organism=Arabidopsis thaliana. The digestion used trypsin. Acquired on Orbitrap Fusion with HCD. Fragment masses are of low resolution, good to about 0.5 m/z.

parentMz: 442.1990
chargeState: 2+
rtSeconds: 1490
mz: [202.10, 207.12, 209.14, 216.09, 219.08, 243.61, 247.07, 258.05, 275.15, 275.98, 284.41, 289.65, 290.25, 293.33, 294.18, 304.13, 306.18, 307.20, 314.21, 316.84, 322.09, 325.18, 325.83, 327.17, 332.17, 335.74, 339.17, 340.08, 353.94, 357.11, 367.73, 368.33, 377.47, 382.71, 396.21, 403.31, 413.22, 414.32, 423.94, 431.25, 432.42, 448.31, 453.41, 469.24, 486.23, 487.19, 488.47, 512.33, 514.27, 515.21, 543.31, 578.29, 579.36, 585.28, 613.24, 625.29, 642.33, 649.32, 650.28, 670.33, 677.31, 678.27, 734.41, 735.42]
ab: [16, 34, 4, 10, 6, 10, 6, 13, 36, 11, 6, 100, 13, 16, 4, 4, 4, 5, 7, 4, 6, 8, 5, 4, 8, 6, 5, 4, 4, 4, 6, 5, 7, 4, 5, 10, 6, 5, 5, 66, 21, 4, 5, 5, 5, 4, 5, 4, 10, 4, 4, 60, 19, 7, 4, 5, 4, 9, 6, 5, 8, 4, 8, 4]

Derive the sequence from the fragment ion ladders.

Taking the precursor at m/z 442.1990 with its charge of 2+, we get a neutral mass of 882.383 Da.

From a start of one proton (1.007), the b ions read from the N-terminal end:
b2 275.15: +274.14 = possibly H + H
b3 332.17: +57.02 = G
b4 431.25: +99.08 = V
b5 578.29: +147.04 = possibly F, or M(+15.99)
b6 677.31: +99.02 = V
b7 734.41: +57.10 = G
Last b ion to MH+ minus water: 130.97 = M

Partial sequence: [274.14]GV[147.04]VGM.

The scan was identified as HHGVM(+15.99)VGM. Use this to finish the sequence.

The gap of 274.14 is HH, calculated 274.118.
The gap of 147.04 is M(+15.99), calculated 147.035.
Whole peptide: calculated 882.384 Da, measured 882.383.

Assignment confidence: 99%
Explained peaks: 207.12 = y2+; 306.18 = y3+; 275.15 = b2+; 332.17 = b3+; 431.25 = b4+; 216.09 = b4++; 578.29 = b5+; 289.65 = b5++; 677.31 = b6+; 734.41 = b7+; 314.21 = b3-H2O+; 413.22 = b4-H2O+; 247.07 = a2+; 304.13 = a3+; 649.32 = a6+; 432.42 = b4+ M+1; 579.36 = b5+ M+1; 678.27 = b6+ M+1; 735.42 = b7+ M+1